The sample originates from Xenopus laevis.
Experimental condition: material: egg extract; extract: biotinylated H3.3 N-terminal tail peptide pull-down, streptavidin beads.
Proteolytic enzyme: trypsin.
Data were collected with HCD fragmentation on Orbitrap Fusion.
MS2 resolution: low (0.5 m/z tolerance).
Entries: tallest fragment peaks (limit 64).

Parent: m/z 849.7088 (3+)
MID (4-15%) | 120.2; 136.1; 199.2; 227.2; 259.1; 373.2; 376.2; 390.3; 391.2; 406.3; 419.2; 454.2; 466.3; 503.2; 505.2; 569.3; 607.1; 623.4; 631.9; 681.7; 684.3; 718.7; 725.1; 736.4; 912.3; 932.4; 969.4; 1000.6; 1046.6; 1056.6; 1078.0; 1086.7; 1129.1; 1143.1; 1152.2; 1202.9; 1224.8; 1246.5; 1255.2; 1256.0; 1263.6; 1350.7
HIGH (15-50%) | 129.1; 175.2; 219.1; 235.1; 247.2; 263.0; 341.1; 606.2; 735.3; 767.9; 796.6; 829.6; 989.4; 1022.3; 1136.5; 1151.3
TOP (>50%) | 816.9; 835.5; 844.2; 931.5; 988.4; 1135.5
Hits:
1) VFEEYKDFSTQFGPVECLNTR + a calcium ion in place of two protons (+37.947 Da) (site open) - 0.90
Source protein: Pyruvate carboxylase (LOC108715122, A0A1L8GCZ4) | Organism: Xenopus laevis
Matched peaks: 175.2: y1, 390.3: y3, 503.2: y4, 606.2: y5, 735.3: y6, 931.5: y8, 988.4: y9, 1135.5: y10, 1263.6: y11, 681.7: y17+++, 1086.7: y18++, 1151.3: y19++, 767.9: y19+++, 1224.8: y20++, 816.9: y20+++, 247.2: b2, 376.2: b3, 505.2: b4, 259.1: y2-NH3, 373.2: y3-NH3, 623.4: y11-H2O++, 219.1: a2, 466.3: y8++ or b7-H2O++, 120.2: imm(F), 136.1: imm(Y), 607.1: y5 M+1, 736.4: y6 M+1, 932.4: y8 M+1, 989.4: y9 M+1